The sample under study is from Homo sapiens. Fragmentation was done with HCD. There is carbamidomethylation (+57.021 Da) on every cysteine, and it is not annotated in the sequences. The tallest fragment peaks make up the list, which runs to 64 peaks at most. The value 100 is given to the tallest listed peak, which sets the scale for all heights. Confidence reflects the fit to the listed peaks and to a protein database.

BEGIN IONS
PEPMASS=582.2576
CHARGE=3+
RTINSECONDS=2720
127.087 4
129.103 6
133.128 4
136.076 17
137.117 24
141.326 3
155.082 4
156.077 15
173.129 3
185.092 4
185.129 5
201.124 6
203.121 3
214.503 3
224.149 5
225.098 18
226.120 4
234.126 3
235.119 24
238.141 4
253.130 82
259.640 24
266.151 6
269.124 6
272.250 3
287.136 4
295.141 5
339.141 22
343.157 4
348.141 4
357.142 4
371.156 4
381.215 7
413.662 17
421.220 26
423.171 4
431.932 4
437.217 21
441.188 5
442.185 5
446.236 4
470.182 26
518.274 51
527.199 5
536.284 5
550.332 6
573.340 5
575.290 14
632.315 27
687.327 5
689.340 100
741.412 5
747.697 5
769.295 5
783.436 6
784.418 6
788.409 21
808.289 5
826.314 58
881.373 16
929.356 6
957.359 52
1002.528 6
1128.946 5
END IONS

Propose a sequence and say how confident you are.
1. SHNMPSDGMVGGGPPAPH (0.99)

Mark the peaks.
{"156.077": "y1", "253.130": "y2", "421.220": "y4", "518.274": "y5", "259.640": "y5²⁺", "575.290": "y6", "632.315": "y7", "689.340": "y8", "788.409": "y9", "225.098": "b2", "339.141": "b3", "470.182": "b4", "769.295": "b7", "826.314": "b8", "413.662": "b8²⁺", "957.359": "b9", "235.119": "y2-H2O", "442.185": "a4", "929.356": "a9", "127.087": "internal-GP-CO", "155.082": "internal-GP", "185.092": "internal-PS", "266.151": "internal-PPA", "269.124": "internal-GGGP", "357.142": "internal-PSDG"}

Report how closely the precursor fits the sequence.
Theory gives m/z 582.2559; the error is then +3.0 ppm.